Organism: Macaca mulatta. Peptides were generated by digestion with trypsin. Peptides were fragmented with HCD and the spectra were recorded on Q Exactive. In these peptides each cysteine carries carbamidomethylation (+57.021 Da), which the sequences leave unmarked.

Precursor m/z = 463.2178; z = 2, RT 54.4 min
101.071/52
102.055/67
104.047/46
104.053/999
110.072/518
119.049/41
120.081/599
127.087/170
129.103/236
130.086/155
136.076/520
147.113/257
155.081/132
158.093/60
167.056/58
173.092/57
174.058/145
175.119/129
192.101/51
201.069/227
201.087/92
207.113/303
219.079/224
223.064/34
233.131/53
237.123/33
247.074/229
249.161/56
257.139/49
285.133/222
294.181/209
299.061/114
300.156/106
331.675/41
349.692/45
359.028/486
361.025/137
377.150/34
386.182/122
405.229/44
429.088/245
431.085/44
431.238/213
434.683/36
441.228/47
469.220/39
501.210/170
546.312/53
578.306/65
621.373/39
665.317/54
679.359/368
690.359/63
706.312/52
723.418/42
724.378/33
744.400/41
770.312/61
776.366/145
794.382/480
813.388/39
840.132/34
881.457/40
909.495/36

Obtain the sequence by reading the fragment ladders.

The precursor at m/z 463.2178 with charge 2+ has a neutral mass of 924.421 Da.

y-ion ladder, read starting at the C-terminus, from H2O plus a proton (19.018):
y1 147.113: +128.095 = K
y2 294.181: +147.068 = F
y3 431.238: +137.057 = H
y4 578.306: +147.068 = F
y5 679.359: +101.053 = T
y6 794.382: +115.023 = D
Difference between MH+ and the last y ion: 131.05 = M

The peptide assignment is MDTFHFK, for which the calculated mass is 924.416 Da.

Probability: 0.99
Fragment assignments:
m/z 104.053: M immonium
m/z 110.072: H immonium
m/z 120.081: F immonium
m/z 129.103: y1-H2O
m/z 130.086: y1-NH3
m/z 147.113: y1
m/z 219.079: a2
m/z 247.074: b2
m/z 257.139: internal FH-CO
m/z 285.133: internal FH
m/z 294.181: y2
m/z 386.182: internal TFH
m/z 431.238: y3
m/z 501.210: internal DTFH
m/z 578.306: y4
m/z 679.359: y5
m/z 776.366: y6-H2O
m/z 794.382: y6